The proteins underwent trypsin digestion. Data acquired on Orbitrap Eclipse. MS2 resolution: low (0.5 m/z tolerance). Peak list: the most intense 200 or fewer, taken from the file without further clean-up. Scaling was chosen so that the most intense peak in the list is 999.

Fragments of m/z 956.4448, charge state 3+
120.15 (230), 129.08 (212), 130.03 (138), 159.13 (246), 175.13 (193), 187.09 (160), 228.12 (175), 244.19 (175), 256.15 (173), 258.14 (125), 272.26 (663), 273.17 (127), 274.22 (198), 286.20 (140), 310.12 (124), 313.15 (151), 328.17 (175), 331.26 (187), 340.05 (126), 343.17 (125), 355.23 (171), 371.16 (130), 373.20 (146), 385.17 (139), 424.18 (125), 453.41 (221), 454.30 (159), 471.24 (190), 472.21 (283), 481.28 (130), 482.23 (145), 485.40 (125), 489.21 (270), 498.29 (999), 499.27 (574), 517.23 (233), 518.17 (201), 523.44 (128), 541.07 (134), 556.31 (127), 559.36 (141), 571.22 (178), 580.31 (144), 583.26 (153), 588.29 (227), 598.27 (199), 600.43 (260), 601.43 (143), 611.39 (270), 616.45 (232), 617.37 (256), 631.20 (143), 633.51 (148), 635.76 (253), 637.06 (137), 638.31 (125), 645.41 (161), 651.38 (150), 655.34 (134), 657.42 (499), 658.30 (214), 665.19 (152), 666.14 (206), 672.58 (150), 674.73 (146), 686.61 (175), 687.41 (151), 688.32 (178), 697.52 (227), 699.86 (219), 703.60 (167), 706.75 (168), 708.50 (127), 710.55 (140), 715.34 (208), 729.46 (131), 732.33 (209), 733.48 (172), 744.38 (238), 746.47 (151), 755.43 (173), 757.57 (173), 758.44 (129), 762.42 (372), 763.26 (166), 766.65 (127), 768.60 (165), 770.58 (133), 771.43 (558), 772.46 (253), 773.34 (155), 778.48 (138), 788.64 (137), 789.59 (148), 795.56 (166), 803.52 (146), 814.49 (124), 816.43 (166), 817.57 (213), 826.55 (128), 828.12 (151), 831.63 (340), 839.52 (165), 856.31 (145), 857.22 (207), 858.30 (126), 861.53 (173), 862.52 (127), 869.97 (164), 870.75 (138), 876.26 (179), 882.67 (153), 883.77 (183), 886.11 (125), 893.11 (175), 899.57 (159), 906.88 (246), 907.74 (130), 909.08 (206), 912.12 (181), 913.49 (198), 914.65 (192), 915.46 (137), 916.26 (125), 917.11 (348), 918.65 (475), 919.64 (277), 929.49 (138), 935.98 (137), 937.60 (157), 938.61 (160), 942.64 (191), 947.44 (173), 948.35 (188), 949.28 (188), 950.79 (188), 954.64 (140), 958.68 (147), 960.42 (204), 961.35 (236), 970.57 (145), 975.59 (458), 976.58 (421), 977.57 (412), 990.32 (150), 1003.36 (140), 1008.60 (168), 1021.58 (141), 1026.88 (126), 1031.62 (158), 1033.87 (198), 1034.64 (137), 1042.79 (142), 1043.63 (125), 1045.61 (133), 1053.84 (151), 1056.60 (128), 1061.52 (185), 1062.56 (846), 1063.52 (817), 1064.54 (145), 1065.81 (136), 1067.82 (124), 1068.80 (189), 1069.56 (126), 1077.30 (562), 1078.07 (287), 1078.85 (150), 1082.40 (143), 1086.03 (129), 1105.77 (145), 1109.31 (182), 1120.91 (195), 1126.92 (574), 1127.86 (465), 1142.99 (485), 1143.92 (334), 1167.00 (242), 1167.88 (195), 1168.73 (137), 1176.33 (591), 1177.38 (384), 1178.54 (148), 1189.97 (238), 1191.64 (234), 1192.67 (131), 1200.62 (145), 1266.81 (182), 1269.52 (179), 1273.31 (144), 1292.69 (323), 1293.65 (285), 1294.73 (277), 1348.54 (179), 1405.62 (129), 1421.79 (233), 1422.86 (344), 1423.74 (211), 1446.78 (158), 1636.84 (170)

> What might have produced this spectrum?
GGESWVVSSSQKDVETESGFC[+57.0215]LPEPR, probability 0.99

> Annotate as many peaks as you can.
120.15: immonium F | 159.13: immonium W | 175.13: y1 | 244.19: b3 | 272.26: y2 | 313.15: b4-18 | 331.26: b4 | 481.28: y4-17 | 498.29: y4 | 517.23: b5 | 611.39: y5 | 616.45: b6 | 771.43: y6 | 772.46: y6 iso1 | 788.64: b15^2 | 882.67: y15^2 | 918.65: y7 or y24^3 | 975.59: y8 | 1062.56: y9 | 1077.30: y19^2 | 1126.92: y20^2 | 1176.33: y21^2 | 1191.64: y10 | 1192.67: y10 iso1 | 1292.69: y11 | 1293.65: y11 iso1 | 1421.79: y12 | 1446.78: b14

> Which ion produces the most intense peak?
It is y4 at m/z 498.29: the last 4 residues (PEPR), charge 1+.

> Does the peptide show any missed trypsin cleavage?
The missed-cleavage count is 1, with no cut after K12.

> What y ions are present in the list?
y1, y2, y4, y5, y6, y8, y9, y10, y11, y12, y15, y19, y20 and y21.

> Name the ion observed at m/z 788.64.
The signal at m/z 788.64 corresponds to b15^2, namely the first 15 residues (GGESWVVSSSQKDVE), charge 2+.